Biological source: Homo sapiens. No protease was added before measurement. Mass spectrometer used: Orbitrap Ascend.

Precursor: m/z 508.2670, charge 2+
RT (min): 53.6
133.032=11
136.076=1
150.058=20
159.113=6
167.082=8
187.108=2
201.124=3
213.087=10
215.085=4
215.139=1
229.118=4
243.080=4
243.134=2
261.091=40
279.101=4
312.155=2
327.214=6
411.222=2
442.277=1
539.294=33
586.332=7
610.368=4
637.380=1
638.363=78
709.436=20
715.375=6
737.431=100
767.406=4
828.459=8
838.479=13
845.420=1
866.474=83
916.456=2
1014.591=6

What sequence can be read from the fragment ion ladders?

Converting the precursor at m/z 508.2670 (2+) to neutral mass gives 1014.519 Da.

From a start of water plus a proton (19.018), the y ions read from the C-terminal end:
y1 150.058: +131.040 = M
y2 279.101: +129.043 = E
y? 845.420: +566.319 = residues not identified by this step
y? 916.456: +71.036 = A
Between the last y ion and the whole peptide (MH+): 99.07 = V

Reading the b ions from the N-terminus, with a proton (1.007) as the start:
b? 327.214: +326.207 = residues not identified by this step
b? 539.294: +212.080 = possibly D + P (order not shown)
b? 638.363: +99.069 = V
b? 737.431: +99.068 = V
b? 866.474: +129.043 = E
Remaining mass between the last b ion and MH+ - H2O: 131.04 = M

Between the cleavages of b 327.214 and y 845.420, by the precursor mass: 156.10 = R

These singly charged ions give only part of the sequence: VAR<gap 212.080>VVEM.

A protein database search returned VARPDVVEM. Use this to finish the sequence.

212.080: PD, 212.080 by calculation
Peptide mass: 1014.517 Da (calculated).

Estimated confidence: confident
Identified fragments: 150.058 [y1]; 279.101 [y2]; 845.420 [y7]; 916.456 [y8]; 327.214 [b3]; 539.294 [b5]; 638.363 [b6]; 737.431 [b7]; 866.474 [b8]; 261.091 [y2-H2O]; 610.368 [a6]; 709.436 [a7]; 838.479 [a8]; 201.124 [VE-CO internal]; 213.087 [PD internal]; 229.118 [VE internal]; 312.155 [PDV internal]; 411.222 [PDVV internal]